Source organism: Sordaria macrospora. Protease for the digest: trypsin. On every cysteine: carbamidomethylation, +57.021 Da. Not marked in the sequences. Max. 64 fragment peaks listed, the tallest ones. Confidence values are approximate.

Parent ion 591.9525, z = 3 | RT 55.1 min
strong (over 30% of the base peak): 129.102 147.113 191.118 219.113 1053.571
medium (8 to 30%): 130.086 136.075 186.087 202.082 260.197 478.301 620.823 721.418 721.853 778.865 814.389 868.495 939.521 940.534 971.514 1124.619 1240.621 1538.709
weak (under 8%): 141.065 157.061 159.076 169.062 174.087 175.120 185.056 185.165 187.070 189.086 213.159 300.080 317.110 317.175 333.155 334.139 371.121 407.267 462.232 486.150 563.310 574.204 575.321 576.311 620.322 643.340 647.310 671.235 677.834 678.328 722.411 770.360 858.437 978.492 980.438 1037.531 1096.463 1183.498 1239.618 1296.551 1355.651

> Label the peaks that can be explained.
y(1)-H2O+ = 129.10, y(1)-NH3+ = 130.09, y(1)+ = 147.11, int N[Deamidated]A-CO = 159.08, int NS-CO = 174.09, int AN = 186.09, int N[Deamidated]A = 187.07, a(2)+ = 191.12, int NS = 202.08, b(2)+ = 219.11, y(2)+ = 260.20, int NSD = 317.11, b(3)+ = 333.16, int DAF = 334.14, y(3)+ = 407.27, int AFKD = 462.23, y(4)+ = 478.30, y(5)-H2O+ = 575.32, y(5)-NH3+ = 576.31, y(11)++ = 620.32, y(12)++ = 677.83, y(6)+ = 721.42, y(7)+ = 868.50, y(8)+ = 939.52, y(9)+ = 1053.57, y(10)+ = 1124.62, y(11)+ = 1239.62, y(11)+ isotope = 1240.62, b(12)+ = 1296.55, y(14)-NH3+ = 1538.71

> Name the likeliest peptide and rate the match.
FANSDN[Deamidated]ANAFKDAFIK
Confidence: probable, 90%
Not ruled out: FANSDNAN[Deamidated]AFKDAFIK (unlikely, 5%)

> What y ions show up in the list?
y1, y2, y3, y4, y6, y7, y8, y9, y10, y11 and y12.

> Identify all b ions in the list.
b2, b3 and b12.

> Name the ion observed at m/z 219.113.
m/z: 219.113 | Ion: b(2)+ | Description: the first 2 residues (FA), charge 1+

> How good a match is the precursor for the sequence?
Compared with the calculated m/z (591.9529), the error amounts to -0.7 ppm.